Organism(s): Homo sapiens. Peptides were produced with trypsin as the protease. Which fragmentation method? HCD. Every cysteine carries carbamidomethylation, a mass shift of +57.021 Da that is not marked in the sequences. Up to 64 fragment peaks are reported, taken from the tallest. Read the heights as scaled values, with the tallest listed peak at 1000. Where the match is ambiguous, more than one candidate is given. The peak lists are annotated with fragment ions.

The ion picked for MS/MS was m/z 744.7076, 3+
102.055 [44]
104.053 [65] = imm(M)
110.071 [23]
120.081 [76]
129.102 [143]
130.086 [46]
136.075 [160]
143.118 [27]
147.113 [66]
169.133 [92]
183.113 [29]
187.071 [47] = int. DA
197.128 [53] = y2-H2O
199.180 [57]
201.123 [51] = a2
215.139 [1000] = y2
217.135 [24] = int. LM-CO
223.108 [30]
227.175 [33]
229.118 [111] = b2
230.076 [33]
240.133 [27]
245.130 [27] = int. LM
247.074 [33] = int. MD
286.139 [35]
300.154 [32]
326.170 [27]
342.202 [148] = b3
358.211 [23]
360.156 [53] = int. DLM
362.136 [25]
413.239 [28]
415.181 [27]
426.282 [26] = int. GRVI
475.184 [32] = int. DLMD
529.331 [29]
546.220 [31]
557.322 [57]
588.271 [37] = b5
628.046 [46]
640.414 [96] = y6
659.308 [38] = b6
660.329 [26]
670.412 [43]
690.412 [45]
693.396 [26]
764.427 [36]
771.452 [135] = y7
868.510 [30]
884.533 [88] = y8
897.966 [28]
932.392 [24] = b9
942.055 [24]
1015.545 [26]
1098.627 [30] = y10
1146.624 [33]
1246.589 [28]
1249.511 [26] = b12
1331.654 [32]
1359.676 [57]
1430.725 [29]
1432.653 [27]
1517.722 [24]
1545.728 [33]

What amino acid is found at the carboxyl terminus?
Valine, symbol V.

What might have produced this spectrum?
LDLMDAGTDAMDVLMGRVIPV (99%)